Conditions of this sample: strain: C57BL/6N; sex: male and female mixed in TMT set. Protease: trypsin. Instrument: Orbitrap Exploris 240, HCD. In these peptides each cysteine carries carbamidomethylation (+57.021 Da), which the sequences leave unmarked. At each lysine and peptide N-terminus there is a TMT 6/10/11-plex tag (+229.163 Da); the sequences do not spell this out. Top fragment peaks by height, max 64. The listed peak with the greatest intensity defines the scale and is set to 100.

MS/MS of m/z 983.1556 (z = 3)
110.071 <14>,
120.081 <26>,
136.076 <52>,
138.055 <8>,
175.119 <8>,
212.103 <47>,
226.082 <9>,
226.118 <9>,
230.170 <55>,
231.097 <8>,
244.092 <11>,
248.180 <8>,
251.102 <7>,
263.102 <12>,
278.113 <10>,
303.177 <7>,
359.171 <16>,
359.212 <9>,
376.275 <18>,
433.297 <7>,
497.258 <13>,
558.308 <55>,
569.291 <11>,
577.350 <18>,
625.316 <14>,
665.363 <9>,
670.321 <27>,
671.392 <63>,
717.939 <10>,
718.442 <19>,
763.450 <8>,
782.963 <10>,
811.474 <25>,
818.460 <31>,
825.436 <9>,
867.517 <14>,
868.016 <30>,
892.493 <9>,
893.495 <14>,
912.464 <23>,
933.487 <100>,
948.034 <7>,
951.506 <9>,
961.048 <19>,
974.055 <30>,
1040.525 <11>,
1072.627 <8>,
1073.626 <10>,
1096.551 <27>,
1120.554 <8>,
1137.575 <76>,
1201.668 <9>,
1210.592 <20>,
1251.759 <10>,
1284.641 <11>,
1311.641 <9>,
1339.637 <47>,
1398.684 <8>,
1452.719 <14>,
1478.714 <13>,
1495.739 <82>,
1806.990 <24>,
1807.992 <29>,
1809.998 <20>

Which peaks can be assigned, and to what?
- 933.49: b6
- 1495.74: y14
- 1137.58: y11
- 671.39: b4
- 558.31: b3
- 230.17: tag ion
- 136.08: Y immonium
- 1339.64: b9
- 212.10: internal PN
- 818.46: b5
- 1096.55: b7
- 120.08: F immonium
- 912.46: y9
- 1210.59: b8
- 359.17: internal PNF
- 625.32: y6
- 1452.72: b10
- 110.07: H immonium
- 1478.71: y14-NH3
- 497.26: y5
- 263.10: internal FD
- 244.09: internal NE
- 1040.53: y10
- 569.29: y11(2+)
- 1284.64: y12
- 278.11: internal YN
- 1311.64: a9
- 226.12: internal PQ
- 226.08: internal NE-H2O
- 359.21: b1
- 825.44: y8
- 1398.68: y13
- 175.12: y1
- 1120.55: y11-NH3
- 303.18: y3

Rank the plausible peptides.
* EAQIFDYNEIPNFPQSTVQGHAGR | very strong

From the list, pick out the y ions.
y1, y3, y5, y6, y8, y9, y10, y11, y12, y13 and y14.

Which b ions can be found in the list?
b1, b3, b4, b5, b6, b7, b8, b9 and b10.

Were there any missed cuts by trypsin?
No missed cleavages.